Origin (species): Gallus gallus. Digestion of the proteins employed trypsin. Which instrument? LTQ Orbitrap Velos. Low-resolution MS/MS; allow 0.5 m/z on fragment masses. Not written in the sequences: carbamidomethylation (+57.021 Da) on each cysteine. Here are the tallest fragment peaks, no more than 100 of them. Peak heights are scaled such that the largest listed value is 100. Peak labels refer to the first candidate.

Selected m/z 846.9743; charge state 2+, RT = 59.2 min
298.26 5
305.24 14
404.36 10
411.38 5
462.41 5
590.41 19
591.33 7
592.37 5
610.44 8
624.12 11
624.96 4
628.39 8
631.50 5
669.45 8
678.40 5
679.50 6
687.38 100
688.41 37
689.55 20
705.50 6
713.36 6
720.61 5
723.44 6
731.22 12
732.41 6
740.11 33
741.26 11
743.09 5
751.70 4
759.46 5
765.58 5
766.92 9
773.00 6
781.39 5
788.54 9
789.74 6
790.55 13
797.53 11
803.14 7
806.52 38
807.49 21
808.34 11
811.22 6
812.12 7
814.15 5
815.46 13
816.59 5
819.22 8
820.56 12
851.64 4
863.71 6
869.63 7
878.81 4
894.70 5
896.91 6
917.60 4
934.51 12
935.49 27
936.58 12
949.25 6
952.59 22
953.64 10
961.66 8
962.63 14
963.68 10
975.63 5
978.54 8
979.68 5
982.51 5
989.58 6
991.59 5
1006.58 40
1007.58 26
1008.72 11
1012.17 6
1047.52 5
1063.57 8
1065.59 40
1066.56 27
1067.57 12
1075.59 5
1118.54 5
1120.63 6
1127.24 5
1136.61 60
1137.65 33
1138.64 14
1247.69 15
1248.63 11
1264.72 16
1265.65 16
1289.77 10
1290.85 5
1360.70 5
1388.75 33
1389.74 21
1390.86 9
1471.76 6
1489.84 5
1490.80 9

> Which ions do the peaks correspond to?
y3	305.24
y4	404.36
y5	590.41
y6	687.38
y8	952.59
y9	1065.59
y10	1136.61
y11	1264.72
y13++	740.11
y14++	790.55
b6	628.39
b8	869.63
b9	1006.58
b11	1289.77
b12	1388.75
b13	1489.84
y6-H2O	669.45
y8-H2O	934.51
y8-NH3	935.49
y9-H2O	1047.52
y10-H2O	1118.54
y11-NH3	1247.69
b3-H2O	298.26
b4-H2O	411.38
b6-H2O	610.44
b7-H2O	723.44
b8-H2O	851.64
b9-NH3	989.58
b13-H2O	1471.76
a9	978.54
a10	1075.59
y5 13C	591.33
y6 13C	688.41
y8-NH3 13C	936.58
y8 13C	953.64
b9 13C	1007.58
y9 13C	1066.56
y10 13C	1137.65
y11-NH3 13C	1248.63
b11 13C	1290.85
b12 13C	1389.74

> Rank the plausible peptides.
{"LTTLQALQHPWVTGK": "99%"}

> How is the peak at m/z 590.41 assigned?
The peak at m/z 590.41 comes from y5, that is, the last 5 residues (WVTGK), charge 1+.